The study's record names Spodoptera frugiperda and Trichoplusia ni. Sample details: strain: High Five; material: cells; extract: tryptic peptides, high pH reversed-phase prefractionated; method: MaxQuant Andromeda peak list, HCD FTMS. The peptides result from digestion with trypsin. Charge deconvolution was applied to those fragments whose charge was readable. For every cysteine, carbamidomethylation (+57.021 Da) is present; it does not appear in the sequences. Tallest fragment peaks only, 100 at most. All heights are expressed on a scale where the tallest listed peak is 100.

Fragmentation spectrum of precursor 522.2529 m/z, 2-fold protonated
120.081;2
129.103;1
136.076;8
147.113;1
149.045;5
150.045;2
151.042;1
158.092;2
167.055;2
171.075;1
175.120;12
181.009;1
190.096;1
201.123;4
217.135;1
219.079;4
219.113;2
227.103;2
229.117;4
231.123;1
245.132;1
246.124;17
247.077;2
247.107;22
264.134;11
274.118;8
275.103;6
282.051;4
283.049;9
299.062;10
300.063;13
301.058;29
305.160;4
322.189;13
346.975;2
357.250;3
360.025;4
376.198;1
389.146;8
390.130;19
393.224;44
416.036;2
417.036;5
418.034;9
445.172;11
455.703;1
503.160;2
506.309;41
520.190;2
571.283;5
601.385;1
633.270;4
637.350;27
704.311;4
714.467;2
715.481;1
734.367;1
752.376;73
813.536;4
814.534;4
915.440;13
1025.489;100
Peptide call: QYDMLAFR
Conf.: near certain
Alternatives: none
Formula: C47H70N12O13S; Theoretical neutral mass: 1042.4906 Da; Matched intensity: 52%; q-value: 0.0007; Precursor neutral mass: 1042.491 Da
Explained peaks:
  120.081 F immonium
  136.076 Y immonium
  158.092 y1-NH3
  175.120 y1
  217.135 ML-CO internal
  219.079 DM-CO internal
  219.113 AF internal
  245.132 ML internal
  247.077 DM internal
  264.134 a2
  274.118 b2-H2O
  275.103 b2-NH3
  305.160 y2-NH3
  322.189 y2
  376.198 y3-NH3
  389.146 b3-H2O
  390.130 b3-NH3
  393.224 y3
  506.309 y4
  520.190 b4-H2O
  633.270 b5-H2O
  637.350 y5
  704.311 b6-H2O
  734.367 y6-H2O
  752.376 y6
  915.440 y7